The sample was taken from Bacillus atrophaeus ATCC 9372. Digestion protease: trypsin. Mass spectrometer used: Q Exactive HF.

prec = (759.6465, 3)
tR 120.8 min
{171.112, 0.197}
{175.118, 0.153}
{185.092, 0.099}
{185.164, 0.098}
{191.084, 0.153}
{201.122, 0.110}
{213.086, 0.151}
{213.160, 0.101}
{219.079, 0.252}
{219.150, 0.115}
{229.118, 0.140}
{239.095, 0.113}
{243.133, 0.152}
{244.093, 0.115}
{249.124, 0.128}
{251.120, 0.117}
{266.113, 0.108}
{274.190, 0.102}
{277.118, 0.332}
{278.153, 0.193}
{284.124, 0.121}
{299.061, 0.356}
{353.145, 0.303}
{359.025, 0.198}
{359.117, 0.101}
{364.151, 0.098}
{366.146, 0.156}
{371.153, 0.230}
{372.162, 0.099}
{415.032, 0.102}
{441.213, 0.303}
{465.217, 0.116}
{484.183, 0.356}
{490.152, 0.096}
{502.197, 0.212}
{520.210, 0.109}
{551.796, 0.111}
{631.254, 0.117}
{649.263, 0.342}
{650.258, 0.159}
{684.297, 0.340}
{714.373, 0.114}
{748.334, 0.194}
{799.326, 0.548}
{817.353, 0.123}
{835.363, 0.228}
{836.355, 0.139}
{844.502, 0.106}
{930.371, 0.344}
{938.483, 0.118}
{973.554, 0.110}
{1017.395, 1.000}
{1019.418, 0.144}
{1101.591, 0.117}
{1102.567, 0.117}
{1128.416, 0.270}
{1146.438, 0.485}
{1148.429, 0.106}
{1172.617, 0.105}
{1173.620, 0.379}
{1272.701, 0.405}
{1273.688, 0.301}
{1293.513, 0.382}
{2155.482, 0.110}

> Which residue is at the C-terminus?
K (lysine).

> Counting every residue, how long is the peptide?
Peptide length = 19 residues.

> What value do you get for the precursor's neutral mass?
Using (m/z − 1.00728) × 3, the mass is 2275.918 Da.

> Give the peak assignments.
278.153 is y2, 441.213 is y3, 684.297 is y5, 799.326 is y6, 930.371 is y7, 1017.395 is y8, 1146.438 is y9, 1293.513 is y10, 520.210 is b5, 277.118 is y4-17(2+), 1128.416 is y9-18, 213.086 is b2-18, 284.124 is b3-18, 371.153 is b4-18, 502.197 is b5-18, 649.263 is b6-18, 748.334 is b7-18, 835.363 is b8-18, 191.084 is internal SM-28, 219.079 is internal SM, 244.093 is internal NE, 359.117 is internal DNE, 364.151 is internal FES, 366.146 is internal SMF, 465.217 is internal SMFV

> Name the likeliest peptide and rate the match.
#1 ETASMFVSMFESMDNEYMK: 0.99

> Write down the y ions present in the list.
y2, y3, y5, y6, y7, y8, y9 and y10.

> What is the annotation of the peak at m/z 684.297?
The peak at m/z 684.297 is the ion y5, which here means the last 5 residues (NEYMK), charge 1+.

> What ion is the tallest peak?
What appears at m/z 1017.395 is y8, namely the last 8 residues (SMDNEYMK), charge 1+.

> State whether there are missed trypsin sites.
Zero missed sites.